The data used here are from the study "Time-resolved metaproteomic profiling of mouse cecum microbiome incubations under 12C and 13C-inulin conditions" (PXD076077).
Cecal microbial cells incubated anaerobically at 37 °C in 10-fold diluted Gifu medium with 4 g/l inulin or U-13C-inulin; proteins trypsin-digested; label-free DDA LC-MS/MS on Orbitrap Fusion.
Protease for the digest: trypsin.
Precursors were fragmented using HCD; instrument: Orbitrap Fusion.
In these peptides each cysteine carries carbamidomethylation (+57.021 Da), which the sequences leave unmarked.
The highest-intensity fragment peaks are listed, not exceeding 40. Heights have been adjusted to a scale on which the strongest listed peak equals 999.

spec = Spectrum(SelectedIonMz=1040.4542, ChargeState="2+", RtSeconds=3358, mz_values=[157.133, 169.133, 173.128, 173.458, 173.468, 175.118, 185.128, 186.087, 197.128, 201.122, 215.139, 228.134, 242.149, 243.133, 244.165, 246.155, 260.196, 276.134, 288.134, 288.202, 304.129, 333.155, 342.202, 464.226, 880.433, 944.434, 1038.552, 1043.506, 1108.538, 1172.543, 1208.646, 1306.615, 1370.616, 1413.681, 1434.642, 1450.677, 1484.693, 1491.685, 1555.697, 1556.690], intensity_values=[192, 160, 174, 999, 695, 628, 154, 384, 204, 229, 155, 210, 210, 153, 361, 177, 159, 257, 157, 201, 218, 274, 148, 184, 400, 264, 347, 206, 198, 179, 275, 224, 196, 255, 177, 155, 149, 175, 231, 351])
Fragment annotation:
175.118	y1
246.155	y2
464.226	y4
944.434	y8
1043.506	y9
1172.543	y10
186.087	b2
333.155	b3
880.433	y8-CH4SO
1108.538	y10-CH4SO
304.129	VGM[Oxidation] internal
Putative peptide: ANFQGECTEVGM[Oxidation]YLAM[Oxidation]AR
Confidence in the match: 90%
Competing matches: none
Mods: oxidation on M12 and oxidation on M16
Error: +3.8 ppm
Explained intensity: 30%
Cleavages seen: 8 of 17
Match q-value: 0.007
Order not fixed by the main ion series: A1-N2, Q4-T8, G11-L14, A15-M16